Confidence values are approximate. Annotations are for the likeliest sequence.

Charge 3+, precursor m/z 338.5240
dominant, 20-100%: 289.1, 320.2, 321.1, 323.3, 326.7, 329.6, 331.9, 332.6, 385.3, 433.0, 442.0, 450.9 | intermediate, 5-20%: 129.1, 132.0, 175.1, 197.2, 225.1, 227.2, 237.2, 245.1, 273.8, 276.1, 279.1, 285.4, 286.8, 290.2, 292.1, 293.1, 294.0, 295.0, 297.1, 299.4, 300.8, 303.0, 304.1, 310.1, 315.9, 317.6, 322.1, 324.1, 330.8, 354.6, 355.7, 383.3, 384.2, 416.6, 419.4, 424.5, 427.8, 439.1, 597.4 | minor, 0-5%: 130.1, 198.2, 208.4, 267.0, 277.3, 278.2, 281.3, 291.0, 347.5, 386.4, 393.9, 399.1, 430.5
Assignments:
175.1: y1 +R
416.6: y3 +KI
323.3: b2 +[Acetyl]-LS[Phospho]
332.6: prec-H2O+++
Best candidate: [Acetyl]-LS[Phospho]KFKIR
Confidence: uncertain
Also possible: none found
Neutral mass: 1012.550 Da

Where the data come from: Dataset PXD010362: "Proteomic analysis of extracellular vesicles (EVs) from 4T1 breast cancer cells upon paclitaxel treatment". Species of origin: Mus musculus. Recorded for this sample: strain: 4T1; material: extracellular vesicles; treatment: vehicle (cremophor); time: 72 h; medium: EV-depleted medium with 5% FBS. The spectra were recorded on LTQ Orbitrap Elite. MS2 resolution: low (0.5 m/z tolerance).